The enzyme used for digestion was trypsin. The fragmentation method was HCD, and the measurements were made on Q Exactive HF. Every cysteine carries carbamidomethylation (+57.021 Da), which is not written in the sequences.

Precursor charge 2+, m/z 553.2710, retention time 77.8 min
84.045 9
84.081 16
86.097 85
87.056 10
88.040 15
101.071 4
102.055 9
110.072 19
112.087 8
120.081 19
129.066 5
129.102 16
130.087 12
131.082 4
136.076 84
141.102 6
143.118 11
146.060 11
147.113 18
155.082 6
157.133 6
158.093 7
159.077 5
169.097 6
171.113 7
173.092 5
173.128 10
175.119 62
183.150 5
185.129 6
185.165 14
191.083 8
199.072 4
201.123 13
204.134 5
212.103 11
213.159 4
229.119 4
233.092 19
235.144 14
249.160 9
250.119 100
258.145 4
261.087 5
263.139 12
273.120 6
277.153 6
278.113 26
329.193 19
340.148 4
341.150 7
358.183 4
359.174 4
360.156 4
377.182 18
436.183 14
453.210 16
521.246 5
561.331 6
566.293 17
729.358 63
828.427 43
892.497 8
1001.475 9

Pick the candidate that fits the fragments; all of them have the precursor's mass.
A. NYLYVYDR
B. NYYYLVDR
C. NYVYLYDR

C

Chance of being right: 99%
Peak annotations: 250.119 [a2] | 86.097 [imm(L/I)] | 136.076 [imm(Y)] | 729.358 [y5] | 175.119 [y1] | 828.427 [y6] | 278.113 [b2] | 377.182 [b3] | 566.293 [y4] | 453.210 [y3] | 88.040 [imm(D)] | 436.183 [y3-NH3] | 235.144 [int YV-CO] | 263.139 [int YV] | 87.056 [a1] | 249.160 [int YL-CO] | 112.087 [imm(R-NH3)] | 158.093 [y1-NH3] | 277.153 [int YL] | 273.120 [y2-NH3] | 261.087 [b2-NH3] | 359.174 [b3-H2O] | 360.156 [b3-NH3]